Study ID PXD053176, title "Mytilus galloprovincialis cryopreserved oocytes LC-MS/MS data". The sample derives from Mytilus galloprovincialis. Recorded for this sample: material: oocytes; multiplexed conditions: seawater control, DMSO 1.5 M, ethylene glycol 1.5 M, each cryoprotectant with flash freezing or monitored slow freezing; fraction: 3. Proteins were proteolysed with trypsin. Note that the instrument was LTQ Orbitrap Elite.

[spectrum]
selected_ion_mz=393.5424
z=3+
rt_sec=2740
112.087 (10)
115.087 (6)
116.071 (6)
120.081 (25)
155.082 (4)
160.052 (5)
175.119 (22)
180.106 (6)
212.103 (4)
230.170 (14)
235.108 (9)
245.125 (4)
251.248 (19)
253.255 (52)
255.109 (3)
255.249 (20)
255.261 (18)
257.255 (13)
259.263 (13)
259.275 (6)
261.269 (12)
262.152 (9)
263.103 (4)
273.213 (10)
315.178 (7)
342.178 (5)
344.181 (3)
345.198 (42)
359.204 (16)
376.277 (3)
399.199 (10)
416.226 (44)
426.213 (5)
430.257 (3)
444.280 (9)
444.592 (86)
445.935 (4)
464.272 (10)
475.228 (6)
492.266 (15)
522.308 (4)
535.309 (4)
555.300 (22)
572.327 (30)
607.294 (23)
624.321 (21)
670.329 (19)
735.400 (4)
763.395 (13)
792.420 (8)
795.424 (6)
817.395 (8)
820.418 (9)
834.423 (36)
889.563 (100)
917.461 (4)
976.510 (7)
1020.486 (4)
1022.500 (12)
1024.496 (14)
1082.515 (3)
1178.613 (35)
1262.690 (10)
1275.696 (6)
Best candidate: [+229.1629]-DFDRGPSR (tentative); else [+229.1629]-FDDRGPSR (doubtful)
The peaks leave doubt about the order of one residue pair.
Matched peaks (best match): 175.119 (y1+) | 262.152 (y2+) | 359.204 (y3+) | 180.106 (y3++) | 416.226 (y4+) | 572.327 (y5+) | 344.181 (y6++) | 834.423 (y7+) | 345.198 (b1+) | 492.266 (b2+) | 607.294 (b3+) | 763.395 (b4+) | 820.418 (b5+) | 917.461 (b6+) | 245.125 (y2-NH3+) | 342.178 (y3-NH3+) | 399.199 (y4-NH3+) | 555.300 (y5-NH3+) | 670.329 (y6-NH3+) | 817.395 (y7-NH3+) | 464.272 (a2+) | 735.400 (a4+) | 792.420 (a5+) | 1178.613 (parent+) | 426.213 (internal DRGP) | 112.087 (immonium R-NH3) | 120.081 (immonium F) | 230.170 (whole tag)